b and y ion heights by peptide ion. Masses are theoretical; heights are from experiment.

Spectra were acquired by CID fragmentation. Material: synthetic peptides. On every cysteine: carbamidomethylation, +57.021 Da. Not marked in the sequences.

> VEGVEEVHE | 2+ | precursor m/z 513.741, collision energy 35
229.12 = 31 "b2"
285.12 = 6 "y2"
286.14 = 9 "b3"
384.19 = 7 "y3"
385.21 = 13 "b4"
440.21 = 4 "b8²⁺"
464.21 = 5 "y8²⁺"
642.27 = 48 "y5"
643.29 = 17 "b6"
741.34 = 6 "y6"
742.36 = 5 "b7"
798.36 = 100 "y7"
879.42 = 2 "b8"
927.41 = 6 "y8"

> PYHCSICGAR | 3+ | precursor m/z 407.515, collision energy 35
152.09 = 1 "y3²⁺"
175.12 = 5 "y1"
199.59 = 2 "b3²⁺"
232.11 = 11 "y4²⁺"
246.16 = 3 "y2"
261.12 = 3 "b2"
279.61 = 7 "b4²⁺"
288.65 = 6 "y5²⁺"
303.18 = 30 "y3"
323.13 = 20 "b5²⁺"
332.17 = 1 "y6²⁺"
379.67 = 17 "b6²⁺"
398.18 = 40 "b3"
459.68 = 6 "b7²⁺"
463.21 = 100 "y4"
480.71 = 5 "y8²⁺"
488.19 = 5 "b8²⁺"
523.71 = 2 "b9²⁺"
558.21 = 4 "b4"
562.24 = 6 "y9²⁺"
576.29 = 16 "y5"
645.24 = 13 "b5"
663.32 = 4 "y6"
758.33 = 6 "b6"

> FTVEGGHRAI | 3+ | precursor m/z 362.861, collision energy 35
132.10 = 1 "y1"
203.14 = 1 "y2"
248.65 = 1 "y4²⁺"
249.12 = 16 "b2"
305.67 = 18 "y6²⁺"
348.19 = 5 "b3"
370.20 = 4 "y7²⁺"
419.73 = 100 "y8²⁺"
470.25 = 34 "y9²⁺"
477.23 = 4 "b4"
478.24 = 5 "b9²⁺"
610.34 = 6 "y6"

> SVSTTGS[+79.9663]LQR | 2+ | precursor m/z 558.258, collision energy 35
175.12 = 13 "y1"
187.11 = 22 "b2"
274.14 = 8 "b3"
303.18 = 18 "y2"
320.64 = 2 "y5²⁺"
371.17 = 6 "y6²⁺"
375.19 = 4 "b4"
416.26 = 31 "y3"
465.21 = 100 "y8²⁺"
476.24 = 19 "b5"
514.74 = 8 "y9²⁺"
533.26 = 17 "b6"
583.26 = 10 "y4"
640.28 = 48 "y5"
700.25 = 2 "b7"
741.33 = 30 "y6"
813.34 = 9 "b8"
842.38 = 24 "y7"
929.41 = 76 "y8"
941.40 = 12 "b9"

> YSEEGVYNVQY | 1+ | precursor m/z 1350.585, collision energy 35
509.19 = 1 "b4"
523.25 = 2 "y4"
566.21 = 2 "b5"
665.28 = 8 "b6"
686.31 = 18 "y5"
785.38 = 2 "y6"
828.34 = 14 "b7"
842.40 = 8 "y7"
942.38 = 18 "b8"
971.45 = 9 "y8"
1041.45 = 100 "b9"
1100.49 = 6 "y9"
1169.51 = 48 "b10"
1187.52 = 1 "y10"